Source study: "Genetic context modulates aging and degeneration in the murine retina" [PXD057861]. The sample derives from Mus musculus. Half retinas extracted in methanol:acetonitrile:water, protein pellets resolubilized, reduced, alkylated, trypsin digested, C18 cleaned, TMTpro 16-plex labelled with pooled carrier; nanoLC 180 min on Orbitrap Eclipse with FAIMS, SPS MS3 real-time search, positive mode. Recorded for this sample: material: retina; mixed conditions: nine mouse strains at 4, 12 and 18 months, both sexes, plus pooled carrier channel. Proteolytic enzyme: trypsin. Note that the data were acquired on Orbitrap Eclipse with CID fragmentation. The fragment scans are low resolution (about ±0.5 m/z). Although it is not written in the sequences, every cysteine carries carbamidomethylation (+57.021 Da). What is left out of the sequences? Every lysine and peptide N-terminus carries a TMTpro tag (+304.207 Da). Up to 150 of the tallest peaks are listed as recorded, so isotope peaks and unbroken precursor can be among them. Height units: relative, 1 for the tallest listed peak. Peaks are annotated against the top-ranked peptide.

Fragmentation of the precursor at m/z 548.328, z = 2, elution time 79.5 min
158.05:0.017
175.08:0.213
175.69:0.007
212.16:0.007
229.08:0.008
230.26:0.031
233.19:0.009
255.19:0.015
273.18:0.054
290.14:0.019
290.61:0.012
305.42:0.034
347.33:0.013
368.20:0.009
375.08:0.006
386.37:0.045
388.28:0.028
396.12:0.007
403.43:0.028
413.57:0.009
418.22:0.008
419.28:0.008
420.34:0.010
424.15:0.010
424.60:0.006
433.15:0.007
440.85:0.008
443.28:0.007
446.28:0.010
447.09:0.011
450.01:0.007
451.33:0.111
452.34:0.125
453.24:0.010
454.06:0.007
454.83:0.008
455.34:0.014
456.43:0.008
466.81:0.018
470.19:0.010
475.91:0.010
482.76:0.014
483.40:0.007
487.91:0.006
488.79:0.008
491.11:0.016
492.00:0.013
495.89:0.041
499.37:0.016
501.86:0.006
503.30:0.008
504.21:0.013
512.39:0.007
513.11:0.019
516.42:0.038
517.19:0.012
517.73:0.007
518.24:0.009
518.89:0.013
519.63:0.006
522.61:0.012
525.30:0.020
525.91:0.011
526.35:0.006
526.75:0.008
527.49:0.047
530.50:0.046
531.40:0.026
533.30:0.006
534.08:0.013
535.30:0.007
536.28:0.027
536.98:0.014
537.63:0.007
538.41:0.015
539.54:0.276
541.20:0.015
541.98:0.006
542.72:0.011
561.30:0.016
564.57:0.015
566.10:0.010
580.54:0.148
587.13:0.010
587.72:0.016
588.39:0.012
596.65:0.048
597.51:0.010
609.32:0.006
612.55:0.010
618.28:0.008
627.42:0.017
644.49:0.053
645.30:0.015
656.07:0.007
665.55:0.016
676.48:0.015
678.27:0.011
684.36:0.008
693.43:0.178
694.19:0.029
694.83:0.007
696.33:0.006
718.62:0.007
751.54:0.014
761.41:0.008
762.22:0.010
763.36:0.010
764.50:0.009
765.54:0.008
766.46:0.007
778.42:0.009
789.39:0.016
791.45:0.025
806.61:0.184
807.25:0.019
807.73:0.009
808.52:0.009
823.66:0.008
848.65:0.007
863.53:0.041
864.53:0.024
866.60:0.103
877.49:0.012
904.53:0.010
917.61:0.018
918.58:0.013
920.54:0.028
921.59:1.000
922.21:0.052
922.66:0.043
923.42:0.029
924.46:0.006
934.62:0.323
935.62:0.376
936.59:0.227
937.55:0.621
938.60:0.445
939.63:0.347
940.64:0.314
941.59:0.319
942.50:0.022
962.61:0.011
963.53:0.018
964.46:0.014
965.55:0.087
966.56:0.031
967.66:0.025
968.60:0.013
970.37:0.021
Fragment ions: 175.08: y1; 273.18: y2-NH3; 403.43: y3; 452.34: b1; 453.24: b1 isotope; 516.42: y4; 539.54: prec-H2O^2+; 580.54: b3; 644.49: y6; 645.30: y6 isotope; 693.43: b4; 806.61: b5; 921.59: b6
Assignment: FGALIDR, probability 0.98
Mods: only the fixed ones
Elemental formula: C44[13C]7H83N11[15N]2O13
Share of listed intensity explained: 31%
Backbone bonds with an ion: 5 of 6
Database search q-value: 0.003
Precursor neutral mass: 1094.641 Da
Specificity: one end was not made by the enzyme
Stretches of unproven order: G2-A3